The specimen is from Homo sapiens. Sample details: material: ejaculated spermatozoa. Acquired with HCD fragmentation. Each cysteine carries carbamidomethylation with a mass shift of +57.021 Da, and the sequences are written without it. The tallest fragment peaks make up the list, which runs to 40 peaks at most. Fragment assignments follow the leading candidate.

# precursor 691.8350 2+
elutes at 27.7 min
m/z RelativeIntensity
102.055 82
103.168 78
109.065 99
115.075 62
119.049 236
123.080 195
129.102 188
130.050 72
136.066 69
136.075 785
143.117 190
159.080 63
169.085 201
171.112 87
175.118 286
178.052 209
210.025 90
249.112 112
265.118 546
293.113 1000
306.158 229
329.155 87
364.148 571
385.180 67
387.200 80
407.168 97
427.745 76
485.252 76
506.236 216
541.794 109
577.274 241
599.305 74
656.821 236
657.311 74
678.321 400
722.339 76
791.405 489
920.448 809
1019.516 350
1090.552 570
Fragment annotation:
m/z 102.055: imm. E
m/z 136.075: imm. Y
m/z 143.117: int. AV-CO
m/z 171.112: int. AV
m/z 175.118: y1
m/z 265.118: a2
m/z 293.113: b2
m/z 306.158: y2
m/z 364.148: b3
m/z 387.200: y7-H2O++
m/z 506.236: y4
m/z 577.274: y5
m/z 678.321: y6
m/z 791.405: y7
m/z 920.448: y8
m/z 1019.516: y9
m/z 1090.552: y10
Candidates, best first:
1) YEAVELTAAEMR - 99%
Mods: none; Theoretical neutral mass: 1381.6548 Da; Precursor mass error: +0.5 ppm; Explained intensity: 72%; Bonds covered: 9 of 11